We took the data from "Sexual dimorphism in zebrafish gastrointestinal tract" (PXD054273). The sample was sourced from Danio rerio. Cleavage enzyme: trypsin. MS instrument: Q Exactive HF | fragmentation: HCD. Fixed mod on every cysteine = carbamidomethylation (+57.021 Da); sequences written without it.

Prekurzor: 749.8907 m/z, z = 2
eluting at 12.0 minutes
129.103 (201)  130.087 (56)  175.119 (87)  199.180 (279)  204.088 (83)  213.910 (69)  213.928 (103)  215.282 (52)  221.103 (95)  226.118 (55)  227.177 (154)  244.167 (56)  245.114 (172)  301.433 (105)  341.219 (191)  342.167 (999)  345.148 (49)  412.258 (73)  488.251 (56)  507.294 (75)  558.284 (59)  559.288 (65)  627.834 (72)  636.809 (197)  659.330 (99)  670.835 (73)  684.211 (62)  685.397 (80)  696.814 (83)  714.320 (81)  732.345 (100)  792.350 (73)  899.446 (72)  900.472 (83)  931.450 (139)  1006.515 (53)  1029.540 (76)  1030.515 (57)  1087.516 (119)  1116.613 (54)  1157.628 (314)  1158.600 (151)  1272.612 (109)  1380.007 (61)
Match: IINASTGKDEKPPE
P(correct): 0.99
Other contenders: -
Mods: none; Molecular formula: C64H107N17O24; Calculated mass: 1497.7675 Da; Share of listed intensity explained: 56%; Bond coverage: 9 of 13; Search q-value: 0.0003; Termini: one end was not made by the enzyme; Order not fixed by the main ion series: S5-T6, G7-K8, P13-E14
Fragment ions: a2 (199.180), b2 (227.177), y2 (245.114), b3 (341.219), y3 (342.167), b4 (412.258), b12++ (627.834), y12++ (636.809), y6 (714.320), y8 (899.446), b9 (900.472), b10 (1029.540), y10 (1087.516), b11 (1157.628), y12 (1272.612)